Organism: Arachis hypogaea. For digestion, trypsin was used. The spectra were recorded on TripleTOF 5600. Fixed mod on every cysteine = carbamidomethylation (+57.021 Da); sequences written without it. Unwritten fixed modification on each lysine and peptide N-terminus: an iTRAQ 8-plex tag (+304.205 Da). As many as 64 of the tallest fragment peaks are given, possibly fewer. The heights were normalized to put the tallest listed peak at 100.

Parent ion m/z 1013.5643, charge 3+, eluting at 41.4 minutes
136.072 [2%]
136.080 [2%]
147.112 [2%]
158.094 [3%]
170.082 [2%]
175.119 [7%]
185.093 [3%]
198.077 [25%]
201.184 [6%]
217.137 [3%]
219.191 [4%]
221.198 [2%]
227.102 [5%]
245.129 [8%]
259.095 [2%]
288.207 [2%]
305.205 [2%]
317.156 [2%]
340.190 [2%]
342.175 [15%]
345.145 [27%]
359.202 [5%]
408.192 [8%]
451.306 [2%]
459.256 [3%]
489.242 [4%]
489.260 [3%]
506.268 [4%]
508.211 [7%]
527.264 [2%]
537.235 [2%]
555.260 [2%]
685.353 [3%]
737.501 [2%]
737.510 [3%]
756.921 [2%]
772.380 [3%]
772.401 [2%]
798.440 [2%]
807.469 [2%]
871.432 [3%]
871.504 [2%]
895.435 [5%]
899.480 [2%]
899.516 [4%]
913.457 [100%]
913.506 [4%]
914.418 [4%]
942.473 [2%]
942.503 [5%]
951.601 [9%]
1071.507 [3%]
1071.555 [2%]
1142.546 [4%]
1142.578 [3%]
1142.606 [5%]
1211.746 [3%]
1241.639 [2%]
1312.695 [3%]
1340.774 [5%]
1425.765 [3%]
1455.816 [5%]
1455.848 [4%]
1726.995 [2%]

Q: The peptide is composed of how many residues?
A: 23 residues long.

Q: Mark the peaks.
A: b3 951.60, y1 175.12, y9 942.50, b7 1455.82, b11++ 899.52, b5 1211.75, y1-NH3 158.09, b1 737.51, y14 1425.77, y11 1142.58, y13 1312.70, y6 685.35, b10 1727.00, y7 772.40, b9-H2O++ 798.44, b8++ 756.92, y10-H2O++ 527.26, b9++ 807.47, y12 1241.64, y10 1071.56

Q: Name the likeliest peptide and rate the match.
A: KVDLFEN(+0.98)GTIAVAEAVSPELGNR
Reliability: highly likely

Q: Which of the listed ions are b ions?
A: b1, b3, b5, b7, b8, b9, b10 and b11.

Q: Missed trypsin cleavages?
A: 1 (after K1).

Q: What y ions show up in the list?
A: y1, y6, y7, y9, y10, y11, y12, y13 and y14.

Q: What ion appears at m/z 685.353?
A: The m/z 685.353 peak is y6, meaning the last 6 residues (PELGNR), charge 1+.